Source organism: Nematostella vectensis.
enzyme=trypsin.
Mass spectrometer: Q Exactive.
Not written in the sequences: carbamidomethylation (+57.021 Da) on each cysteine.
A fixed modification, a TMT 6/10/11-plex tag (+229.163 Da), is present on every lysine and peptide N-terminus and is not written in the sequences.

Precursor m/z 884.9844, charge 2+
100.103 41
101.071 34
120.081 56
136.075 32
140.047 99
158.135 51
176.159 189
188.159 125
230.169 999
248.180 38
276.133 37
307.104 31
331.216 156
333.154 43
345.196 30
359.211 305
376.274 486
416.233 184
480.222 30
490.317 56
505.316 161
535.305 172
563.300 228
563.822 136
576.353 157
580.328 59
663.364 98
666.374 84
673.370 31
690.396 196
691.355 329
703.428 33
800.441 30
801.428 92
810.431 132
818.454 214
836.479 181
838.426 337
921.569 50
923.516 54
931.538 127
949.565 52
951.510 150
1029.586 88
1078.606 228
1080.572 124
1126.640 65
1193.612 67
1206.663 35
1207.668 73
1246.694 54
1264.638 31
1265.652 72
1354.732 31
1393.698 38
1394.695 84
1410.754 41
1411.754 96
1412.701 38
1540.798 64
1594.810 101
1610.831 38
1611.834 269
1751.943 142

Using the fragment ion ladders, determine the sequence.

The precursor sits at m/z 884.9844 with charge 2+, so the neutral mass is 1767.954 Da.

The y ions, taken from the C-terminus, build up from water plus a proton (19.018):
y1 376.274: +357.256 = K(+229.16)
y2 505.316: +129.042 = E
y3 576.353: +71.037 = A
y4 690.396: +114.043 = N
y5 818.454: +128.058 = Q
y6 931.538: +113.084 = L/I
y7 1078.606: +147.068 = F
y8 1206.663: +128.057 = Q
y10 1410.754: +204.091 = tentatively F + G, order unknown
From: last y ion; to: whole peptide (MH+); difference: 358.21 = E with the terminal +229.16

Beginning at a proton (1.007), read the b ions from the N-terminus:
b1 359.211: +358.204 = E with the terminal +229.16
b2 416.233: +57.022 = G
b3 563.300: +147.067 = F
b4 691.355: +128.055 = Q
b5 838.426: +147.071 = F
b6 951.510: +113.084 = L/I
b8 1193.612: +242.102 = tentatively N + Q, order unknown
b9 1264.638: +71.026 = A
b10 1393.698: +129.060 = E
Subtract the last b ion from the whole peptide (MH+, less water): 357.25 = K(+229.16)

The match is EGFQFIQNAEK (calculated mass 1767.956 Da). The masses do not tell L from I, so that choice is not read from the ladders.

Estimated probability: 99%
Fragment matches: 101.071 -> Imm-Q, 120.081 -> Imm-F, 230.169 -> tag ion, 276.133 -> internal FQ, 331.216 -> a1, 333.154 -> internal GFQ, 359.211 -> b1, 376.274 -> y1, 416.233 -> b2, 480.222 -> internal GFQF, 505.316 -> y2, 535.305 -> a3, 563.300 -> b3, 576.353 -> y3, 663.364 -> a4, 673.370 -> y4-NH3, 690.396 -> y4, 691.355 -> b4, 800.441 -> y5-H2O, 801.428 -> y5-NH3, 810.431 -> a5, 818.454 -> y5, 838.426 -> b5, 923.516 -> a6, 931.538 -> y6, 951.510 -> b6, 1078.606 -> y7, 1193.612 -> b8, 1206.663 -> y8, 1264.638 -> b9, 1393.698 -> b10, 1410.754 -> y10